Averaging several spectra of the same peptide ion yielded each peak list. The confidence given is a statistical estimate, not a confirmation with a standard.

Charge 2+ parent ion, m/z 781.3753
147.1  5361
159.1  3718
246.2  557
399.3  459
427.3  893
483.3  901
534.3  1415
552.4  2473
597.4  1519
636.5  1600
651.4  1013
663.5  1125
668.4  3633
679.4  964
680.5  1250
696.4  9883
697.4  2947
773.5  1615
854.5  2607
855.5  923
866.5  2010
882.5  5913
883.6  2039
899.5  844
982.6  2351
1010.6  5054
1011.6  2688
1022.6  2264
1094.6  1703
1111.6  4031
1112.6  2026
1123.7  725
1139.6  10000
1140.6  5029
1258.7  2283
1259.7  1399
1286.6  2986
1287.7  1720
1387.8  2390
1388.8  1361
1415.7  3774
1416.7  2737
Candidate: RGYYGVWQEFEK
Est. probability: 0.99
Runners-up: n/a
PTMs: none
Molecular formula: C74H100N18O20
Theoretical neutral mass: 1560.7361 Da
Intensity explained: 86%
From protein: Polyamine oxidase 1 (MPAO1, O64411)
Residues: 354-365
Protein's organism: Zea mays
Order not fixed by the main ion series: R1-Y4
Peak annotations: b9 at 1139.6; b6 at 696.4; b7 at 882.5; y1 at 147.1; b8 at 1010.6; b9 isotope at 1140.6; a9 at 1111.6; b11 at 1415.7; imm. W at 159.1; a6 at 668.4; b10 at 1286.6; b6 isotope at 697.4; b11 isotope at 1416.7; b8 isotope at 1011.6; a7 at 854.5; y4 at 552.4; a11 or y11-H2O at 1387.8; a8 at 982.6; a10 at 1258.7; y8 at 1022.6; b7 isotope at 883.6; y6 at 866.5; b10 isotope at 1287.7; b5 at 597.4; y4-H2O at 534.3; y5 at 680.5; y5-NH3 at 663.5; b6-NH3 at 679.4; y7++ at 483.3

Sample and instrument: Organism: Zea mays. These are HCD spectra. MS2 resolution: low (0.5 m/z tolerance).